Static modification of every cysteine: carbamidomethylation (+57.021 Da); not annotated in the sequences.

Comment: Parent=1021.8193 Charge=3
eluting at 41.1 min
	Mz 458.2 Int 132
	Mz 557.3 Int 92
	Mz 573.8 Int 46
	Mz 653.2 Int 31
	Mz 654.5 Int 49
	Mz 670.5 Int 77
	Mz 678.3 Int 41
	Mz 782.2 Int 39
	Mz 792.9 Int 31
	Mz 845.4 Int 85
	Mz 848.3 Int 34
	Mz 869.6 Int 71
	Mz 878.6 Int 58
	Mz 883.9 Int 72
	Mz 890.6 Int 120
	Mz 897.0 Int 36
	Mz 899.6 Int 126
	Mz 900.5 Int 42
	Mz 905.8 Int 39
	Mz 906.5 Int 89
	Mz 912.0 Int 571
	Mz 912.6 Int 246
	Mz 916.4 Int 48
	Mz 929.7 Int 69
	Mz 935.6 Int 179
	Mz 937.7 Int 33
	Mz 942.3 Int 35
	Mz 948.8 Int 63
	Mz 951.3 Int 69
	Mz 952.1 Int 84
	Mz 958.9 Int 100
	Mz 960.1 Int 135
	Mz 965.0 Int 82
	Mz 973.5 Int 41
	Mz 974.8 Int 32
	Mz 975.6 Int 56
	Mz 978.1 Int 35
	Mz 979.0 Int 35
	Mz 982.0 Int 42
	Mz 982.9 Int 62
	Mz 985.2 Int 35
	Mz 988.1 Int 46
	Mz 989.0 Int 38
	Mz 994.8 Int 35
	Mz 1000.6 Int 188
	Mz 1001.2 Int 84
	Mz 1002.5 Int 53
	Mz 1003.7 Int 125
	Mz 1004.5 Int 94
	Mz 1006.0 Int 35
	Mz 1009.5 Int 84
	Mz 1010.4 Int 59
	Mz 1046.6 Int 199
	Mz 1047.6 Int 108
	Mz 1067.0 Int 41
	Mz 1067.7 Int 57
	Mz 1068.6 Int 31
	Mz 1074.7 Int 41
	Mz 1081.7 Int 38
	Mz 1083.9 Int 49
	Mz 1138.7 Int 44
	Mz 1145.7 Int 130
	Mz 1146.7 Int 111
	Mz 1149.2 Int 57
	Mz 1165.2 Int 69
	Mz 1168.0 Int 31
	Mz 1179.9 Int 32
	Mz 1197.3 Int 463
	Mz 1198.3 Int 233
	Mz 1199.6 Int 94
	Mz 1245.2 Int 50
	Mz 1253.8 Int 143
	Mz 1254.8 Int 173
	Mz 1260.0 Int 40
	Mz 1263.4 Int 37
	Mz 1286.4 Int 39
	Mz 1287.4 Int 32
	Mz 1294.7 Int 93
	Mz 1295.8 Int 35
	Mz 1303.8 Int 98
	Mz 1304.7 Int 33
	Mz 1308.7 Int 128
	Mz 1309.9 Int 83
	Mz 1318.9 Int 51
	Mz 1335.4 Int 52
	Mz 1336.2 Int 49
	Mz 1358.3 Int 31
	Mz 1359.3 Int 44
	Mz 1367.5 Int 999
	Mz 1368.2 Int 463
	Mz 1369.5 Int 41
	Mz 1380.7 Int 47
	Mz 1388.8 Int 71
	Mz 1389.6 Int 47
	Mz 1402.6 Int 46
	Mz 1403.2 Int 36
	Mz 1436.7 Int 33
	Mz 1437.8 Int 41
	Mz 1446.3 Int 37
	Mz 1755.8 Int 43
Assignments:
m/z 458.2: y4
m/z 670.5: y6 +LV
m/z 899.6: y8 +ND
m/z 1046.6: y9 +M[+15.9949]
m/z 1145.7: y10 +V
m/z 1308.7: y11 +Y
m/z 906.5: y15²⁺
m/z 1067.0: y18²⁺ +ALH
m/z 1197.3: y20²⁺ +PY
m/z 1367.5: y23²⁺ +PEN
m/z 912.0: y23³⁺
m/z 1402.6: y24²⁺ +A
m/z 935.6: y24³⁺
m/z 1446.3: y25²⁺ +S
m/z 1755.8: b16
m/z 878.6: b16²⁺
m/z 960.1: b17²⁺ +Y
m/z 1009.5: b18²⁺ +V
m/z 1303.8: b23²⁺
m/z 1388.8: b25²⁺ +GI
m/z 1000.6: b18-H2O²⁺
m/z 1294.7: b23-H2O²⁺
m/z 557.3: y5 or b6
m/z 900.5: y8 M+1
m/z 1047.6: y9 M+1
m/z 1146.7: y10 M+1
m/z 1309.9: y11 M+1
Likeliest peptide: DGSAPENPYALHM[+15.9949]DLQYVM[+15.9949]NDLVGIIR (99%)
PTMs: oxidation on M13 and oxidation on M19
Mass error: -3.8 ppm
Cleavages seen: 13 of 26
Order not shown by the fragments: D1-G2, P5-N7, P8-Y9, A10-H12, M13-Q16, N20-D21, L22-V23, G24-I25, I26-R27

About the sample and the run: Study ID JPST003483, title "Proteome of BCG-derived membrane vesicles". Sample: Mycobacterium tuberculosis variant bovis BCG. Sample details: strain: BCG; material: membrane vesicles; extract: SDS-PAGE in-gel tryptic digest. Digestion: trypsin. The experiment used LTQ Orbitrap Velos Pro as its mass spectrometer. Fragment masses are of low resolution, good to about 0.5 m/z.